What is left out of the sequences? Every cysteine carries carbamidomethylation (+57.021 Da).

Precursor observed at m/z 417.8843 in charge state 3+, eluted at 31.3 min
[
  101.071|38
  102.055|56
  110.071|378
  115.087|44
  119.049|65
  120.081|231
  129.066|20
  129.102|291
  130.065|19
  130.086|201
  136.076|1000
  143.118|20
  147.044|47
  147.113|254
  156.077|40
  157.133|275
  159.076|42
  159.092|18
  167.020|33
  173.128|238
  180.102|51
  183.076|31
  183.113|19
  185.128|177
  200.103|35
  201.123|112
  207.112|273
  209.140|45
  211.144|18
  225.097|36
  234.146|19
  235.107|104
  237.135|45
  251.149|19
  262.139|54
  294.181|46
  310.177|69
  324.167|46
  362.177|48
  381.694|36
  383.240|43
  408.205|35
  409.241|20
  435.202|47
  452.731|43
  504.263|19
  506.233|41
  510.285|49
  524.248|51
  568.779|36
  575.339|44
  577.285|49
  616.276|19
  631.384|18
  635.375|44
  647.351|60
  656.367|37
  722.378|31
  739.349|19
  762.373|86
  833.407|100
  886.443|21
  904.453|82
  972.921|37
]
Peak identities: 147.113 y1; 310.177 y2; 409.241 y3; 510.285 y4; 647.351 y5; 762.373 y6; 381.694 y6^2; 833.407 y7; 904.453 y8; 452.731 y8^2; 235.107 b2; 129.102 y1-18; 130.086 y1-17; 408.205 y7-18^2; 886.443 y8-18; 207.112 a2; 157.133 internal AL-28; 173.128 internal TV-28; 183.113 internal TV-18; 185.128 internal AL; 201.123 internal TV; 110.071 imm. H; 136.076 imm. Y
Best hit: YALAADHTVYK, probability 99%
Modifications: none; Calculated mass: 1250.6295 Da; Precursor error: +1.2 ppm; Bonds covered: 9 of 10; Species: Homo sapiens; Residues whose order the peaks leave open: Y1-A2

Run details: The origin of the sample is Homo sapiens. Sample details: method: Q Exactive, LC-MS/MS. Fragmentation used: HCD.